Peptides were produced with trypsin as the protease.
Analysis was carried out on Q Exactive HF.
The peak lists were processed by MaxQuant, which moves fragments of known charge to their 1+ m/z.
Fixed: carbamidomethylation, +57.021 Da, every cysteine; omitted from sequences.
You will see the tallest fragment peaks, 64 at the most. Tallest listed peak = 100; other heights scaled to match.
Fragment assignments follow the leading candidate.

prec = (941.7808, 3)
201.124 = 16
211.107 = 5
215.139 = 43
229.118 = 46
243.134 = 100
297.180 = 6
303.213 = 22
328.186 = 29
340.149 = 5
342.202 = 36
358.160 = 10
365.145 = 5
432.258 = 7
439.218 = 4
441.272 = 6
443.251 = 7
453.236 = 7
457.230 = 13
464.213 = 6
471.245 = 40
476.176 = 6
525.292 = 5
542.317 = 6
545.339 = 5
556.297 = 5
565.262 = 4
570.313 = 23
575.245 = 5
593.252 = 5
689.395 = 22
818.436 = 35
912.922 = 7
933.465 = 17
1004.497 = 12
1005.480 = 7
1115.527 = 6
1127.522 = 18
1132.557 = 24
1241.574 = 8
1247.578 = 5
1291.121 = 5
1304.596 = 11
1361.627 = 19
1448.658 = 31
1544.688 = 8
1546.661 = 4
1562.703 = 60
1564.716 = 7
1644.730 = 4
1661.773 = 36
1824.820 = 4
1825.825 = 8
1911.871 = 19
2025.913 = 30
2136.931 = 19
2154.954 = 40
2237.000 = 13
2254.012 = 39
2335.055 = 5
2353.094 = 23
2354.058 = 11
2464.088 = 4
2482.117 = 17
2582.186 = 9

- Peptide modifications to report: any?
  The answer is no.

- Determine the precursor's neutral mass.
  By the relation M = (m/z − 1.00728) × 3, M is 2822.321 Da.

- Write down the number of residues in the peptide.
  A total of 26 residues.

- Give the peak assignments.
  * 303.213 = y2 +KR
* 432.258 = y3 +E
* 545.339 = y4 +L
* 689.395 = y6 +GS
* 818.436 = y7 +E
* 933.465 = y8 +D
* 1004.497 = y9 +A
* 1132.557 = y10 +Q
* 1247.578 = y11 +D
* 1304.596 = y12 +G
* 1361.627 = y13 +G
* 1448.658 = y14 +S
* 1562.703 = y15 +N
* 1661.773 = y16 +V
* 1824.820 = y17 +Y
* 912.922 = y17 2+
* 1911.871 = y18 +S
* 2025.913 = y19 +N
* 2154.954 = y20 +E
* 2254.012 = y21 +V
* 1127.522 = y21 2+
* 2353.094 = y22 +V
* 2482.117 = y23 +E
* 1241.574 = y23 2+
* 243.134 = b2 +LE
* 342.202 = b3 +V
* 471.245 = b4 +E
* 570.313 = b5 +V
* 1115.527 = y10-NH3
* 1544.688 = y15-H2O
* 1644.730 = y16-NH3
* 2136.931 = y20-H2O
* 2237.000 = y21-NH3
* 2335.055 = y22-H2O
* 453.236 = b4-H2O
* 215.139 = a2
* 443.251 = a4
* 542.317 = a5
* 201.124 = internal-SL
* 211.107 = internal-EV-H2O
* 229.118 = internal-EV
* 328.186 = internal-VEV
* 340.149 = internal-EVE-H2O
* 358.160 = internal-EVE
* 365.145 = internal-NSY
* 457.230 = internal-EVEV
* 464.213 = internal-NSYV
* 1825.825 = y17 isotope

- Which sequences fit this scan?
  LEVEVVENSYVNSGGDQADEGSLEKR
Match probability: 99%
Competing matches: none in contention

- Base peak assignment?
  The signal at m/z 243.134 corresponds to b2, namely the first 2 residues (LE), charge 1+.

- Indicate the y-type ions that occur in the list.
  y2, y3, y4, y6, y7, y8, y9, y10, y11, y12, y13, y14, y15, y16, y17, y18, y19, y20, y21, y22 and y23.

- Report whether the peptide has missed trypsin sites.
  Yes, 1; the enzyme did not cut after K25.

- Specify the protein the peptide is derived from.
  Uncharacterized protein (BJF96_g3278, A0AA44WLC8), residues 324 to 349; the same sequence is also encoded elsewhere (other genes: 1).